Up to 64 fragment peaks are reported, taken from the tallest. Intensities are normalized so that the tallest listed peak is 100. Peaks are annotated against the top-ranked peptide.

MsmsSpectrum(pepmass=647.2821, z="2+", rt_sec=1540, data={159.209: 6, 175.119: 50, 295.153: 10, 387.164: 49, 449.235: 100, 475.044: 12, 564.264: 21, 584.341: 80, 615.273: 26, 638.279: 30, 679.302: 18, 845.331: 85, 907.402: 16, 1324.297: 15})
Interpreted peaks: {"y1": 175.119, "y2-17": 295.153, "b3": 387.164, "y3": 449.235, "y4": 564.264, "b5": 615.273, "p-18^2": 638.279, "y5": 679.302, "b7": 845.331, "y7": 907.402}
Best hit: RDDLDDDHHR
Match probability: 99%
PTMs: none
Elemental formula: C50H76N20O21
Calculated mass: 1292.5494 Da
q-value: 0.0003
Measured neutral mass: 1292.550 Da
Stretches of unproven order: R1-D3, L4-D5

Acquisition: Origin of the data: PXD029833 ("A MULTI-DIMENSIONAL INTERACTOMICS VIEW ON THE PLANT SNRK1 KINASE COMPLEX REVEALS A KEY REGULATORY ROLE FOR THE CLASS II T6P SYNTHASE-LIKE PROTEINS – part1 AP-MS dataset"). The sample originates from Arabidopsis thaliana. The protease here was trypsin.